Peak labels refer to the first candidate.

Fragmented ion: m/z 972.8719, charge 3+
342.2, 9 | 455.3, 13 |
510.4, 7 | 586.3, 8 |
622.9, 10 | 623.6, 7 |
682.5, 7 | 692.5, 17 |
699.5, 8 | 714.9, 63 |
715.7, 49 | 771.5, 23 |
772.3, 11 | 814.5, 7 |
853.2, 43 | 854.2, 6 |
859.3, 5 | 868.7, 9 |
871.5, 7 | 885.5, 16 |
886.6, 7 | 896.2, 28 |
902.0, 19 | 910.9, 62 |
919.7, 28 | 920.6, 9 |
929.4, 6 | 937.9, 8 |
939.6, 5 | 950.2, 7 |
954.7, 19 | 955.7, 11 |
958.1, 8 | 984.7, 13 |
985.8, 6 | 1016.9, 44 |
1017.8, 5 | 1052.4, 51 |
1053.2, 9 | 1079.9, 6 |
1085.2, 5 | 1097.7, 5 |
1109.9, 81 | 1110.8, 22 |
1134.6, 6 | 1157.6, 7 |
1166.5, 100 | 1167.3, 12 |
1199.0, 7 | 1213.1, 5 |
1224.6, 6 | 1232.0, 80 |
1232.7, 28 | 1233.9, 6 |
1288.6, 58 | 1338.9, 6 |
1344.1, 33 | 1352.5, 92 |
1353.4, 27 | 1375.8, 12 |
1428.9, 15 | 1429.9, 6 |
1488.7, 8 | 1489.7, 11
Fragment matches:
y(6)	692.5
y(8)	919.7
y(11)^2+	622.9
y(13)	1428.9
y(13)^2+	714.9
y(14)^2+	771.5
y(15)^2+	853.2
y(16)^2+	910.9
y(18)^2+	1016.9
y(19)^2+	1052.4
y(20)^2+	1109.9
y(21)^2+	1166.5
y(22)^2+	1232.0
y(23)^2+	1288.6
y(23)^3+	859.3
y(24)^2+	1352.5
b(3)	342.2
b(4)	455.3
b(5)	586.3
b(6)	699.5
b(7)	814.5
b(8)	885.5
b(9)	984.7
b(10)	1097.7
b(12)	1375.8
y(17)-H2O^2+	958.1
b(6)-NH3	682.5
b(8) iso1	886.6
y(8) iso1	920.6
b(9) iso1	985.8
y(13) iso1	1429.9
Possible identities:
1) [+57.0215]-GVQLMLDAVIDYLPSPLDVKPIIGHR: moderate

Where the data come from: Sample from Staphylococcus aureus subsp. aureus str. Newman. The sample: strain: Newman; material: cells; medium: chemically defined medium without methionine; treatment: methionine addition after methionine deprivation; dose: 10 mM methionine; time: 240 min after methionine addition; method: Orbitrap Elite, label-free. The sample was digested using trypsin. These are CID spectra. MS2 resolution: low (0.5 m/z tolerance).